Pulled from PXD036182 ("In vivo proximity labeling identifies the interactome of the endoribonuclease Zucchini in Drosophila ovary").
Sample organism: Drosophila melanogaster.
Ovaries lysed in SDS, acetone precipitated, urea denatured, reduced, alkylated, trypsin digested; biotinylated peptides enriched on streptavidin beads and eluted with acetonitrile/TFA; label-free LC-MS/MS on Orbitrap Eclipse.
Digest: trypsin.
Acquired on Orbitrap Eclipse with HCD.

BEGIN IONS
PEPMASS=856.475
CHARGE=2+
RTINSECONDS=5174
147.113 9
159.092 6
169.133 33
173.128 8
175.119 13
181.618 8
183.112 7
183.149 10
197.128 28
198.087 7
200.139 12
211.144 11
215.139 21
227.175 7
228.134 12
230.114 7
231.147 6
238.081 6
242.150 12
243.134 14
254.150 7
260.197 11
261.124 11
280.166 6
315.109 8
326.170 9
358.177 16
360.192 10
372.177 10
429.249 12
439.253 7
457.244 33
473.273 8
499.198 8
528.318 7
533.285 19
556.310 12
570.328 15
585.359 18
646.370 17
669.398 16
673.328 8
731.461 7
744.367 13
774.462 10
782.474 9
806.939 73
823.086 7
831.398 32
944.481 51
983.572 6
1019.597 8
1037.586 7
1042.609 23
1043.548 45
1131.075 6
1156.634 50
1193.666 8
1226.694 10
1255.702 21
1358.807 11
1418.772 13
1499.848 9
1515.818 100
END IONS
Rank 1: VPPYVLVLSAFTSYR
Assignment confidence: 0.99
Other possibilities: none close
Elemental formula: C83H126N18O21
Calculated monoisotopic mass: 1710.9345 Da
Bond coverage: 11 of 14
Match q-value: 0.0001
Observed mass: 1710.935 Da
Order not shown by the fragments: F11-Y14
Ions assigned:
y1 175.12
y5 673.33
y6 744.37
y7 831.40
y8 944.48
y9 1043.55
y10 1156.63
y11 1255.70
y12 1418.77
y13 1515.82
y14++ 806.94
b2 197.13
b4 457.24
b5 556.31
b6 669.40
a2 169.13
a4 429.25
a5 528.32
int. PY 261.12
int. PPY 358.18
int. PYV 360.19
int. PYVL 473.27
int. PPYVL 570.33